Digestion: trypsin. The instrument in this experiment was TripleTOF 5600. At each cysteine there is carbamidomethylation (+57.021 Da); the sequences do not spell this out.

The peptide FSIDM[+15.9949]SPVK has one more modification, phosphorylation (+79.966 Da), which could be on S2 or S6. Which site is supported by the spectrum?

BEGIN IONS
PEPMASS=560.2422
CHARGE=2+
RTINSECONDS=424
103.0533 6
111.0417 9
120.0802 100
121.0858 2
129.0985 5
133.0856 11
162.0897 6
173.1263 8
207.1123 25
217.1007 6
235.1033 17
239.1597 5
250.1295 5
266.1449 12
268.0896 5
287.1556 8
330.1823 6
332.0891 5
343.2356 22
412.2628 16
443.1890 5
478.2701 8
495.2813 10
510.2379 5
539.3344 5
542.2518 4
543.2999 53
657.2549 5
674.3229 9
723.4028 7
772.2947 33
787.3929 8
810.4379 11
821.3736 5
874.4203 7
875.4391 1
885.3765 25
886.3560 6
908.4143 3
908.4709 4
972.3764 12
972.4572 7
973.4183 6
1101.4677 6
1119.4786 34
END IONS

S6, not S2, is consistent with b2+ at 235.1033, y6+ at 772.2947 and y7+ at 885.3765. S6 bears the modification, and the peptide is FSIDM[+15.9949]S[+79.9663]PVK.

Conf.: 0.99
Identified fragments: imm F (120.08); a2+ (207.11); b2-H2O+ (217.10); b2+ (235.10); b3-H2O+ (330.18); y3+ (343.24); y4-H3PO4+ (412.26); y7++ (443.19); y4+ (510.24); y5+ (657.25); y6-H3PO4+ (674.32); y6+ (772.29); y7-H3PO4+ (787.39); y7-CH4SO+ (821.37); y8-H3PO4+ (874.42); y7+ (885.38); y8-CH4SO+ (908.41); precursor+ (1119.48)